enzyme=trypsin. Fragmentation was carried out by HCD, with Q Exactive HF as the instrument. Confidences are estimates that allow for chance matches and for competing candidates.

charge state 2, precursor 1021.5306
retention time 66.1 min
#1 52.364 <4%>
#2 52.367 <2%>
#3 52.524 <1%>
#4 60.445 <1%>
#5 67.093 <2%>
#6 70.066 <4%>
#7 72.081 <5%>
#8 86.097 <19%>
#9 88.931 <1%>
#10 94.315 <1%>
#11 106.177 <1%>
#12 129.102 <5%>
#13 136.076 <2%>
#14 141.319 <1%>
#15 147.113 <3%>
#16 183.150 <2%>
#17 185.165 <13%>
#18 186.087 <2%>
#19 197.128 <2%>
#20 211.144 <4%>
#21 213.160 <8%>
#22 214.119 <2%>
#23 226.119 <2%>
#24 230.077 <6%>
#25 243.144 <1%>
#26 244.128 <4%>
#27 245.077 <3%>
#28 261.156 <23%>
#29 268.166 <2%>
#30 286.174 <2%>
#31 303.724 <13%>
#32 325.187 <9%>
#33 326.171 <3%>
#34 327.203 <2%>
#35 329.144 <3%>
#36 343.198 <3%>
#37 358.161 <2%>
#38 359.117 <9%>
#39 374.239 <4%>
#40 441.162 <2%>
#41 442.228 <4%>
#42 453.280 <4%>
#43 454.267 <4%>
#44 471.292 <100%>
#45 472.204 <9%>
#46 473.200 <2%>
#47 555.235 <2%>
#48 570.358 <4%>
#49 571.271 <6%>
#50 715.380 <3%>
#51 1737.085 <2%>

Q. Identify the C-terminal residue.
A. K (lysine).

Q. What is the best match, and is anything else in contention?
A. IVNDELTALMGDEAVPLNK, high

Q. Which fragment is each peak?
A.
147.113,y1
261.156,y2
374.239,y3
471.292,y4
570.358,y5
213.160,b2
327.203,b3
442.228,b4
571.271,b5
129.102,y1-H2O
243.144,y2-H2O
244.128,y2-NH3
453.280,y4-H2O
454.267,y4-NH3
185.165,a2
183.150,int PL-CO
197.128,int VP
211.144,int PL
214.119,int VN
230.077,int ND
245.077,int DE
268.166,int AVP
286.174,int LTA
325.187,int PLN
329.144,int VND
358.161,int DEL
359.117,int NDE
472.204,int NDEL
70.066,P immonium
72.081,V immonium
86.097,L/I immonium

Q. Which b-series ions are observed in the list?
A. b2, b3, b4 and b5.

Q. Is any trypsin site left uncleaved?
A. No, none.

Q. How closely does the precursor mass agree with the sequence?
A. The calculated value is m/z 1021.5274, and the resulting error is +3.2 ppm.

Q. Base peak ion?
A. That peak, m/z 471.292, is y4: the last 4 residues (PLNK), charge 1+.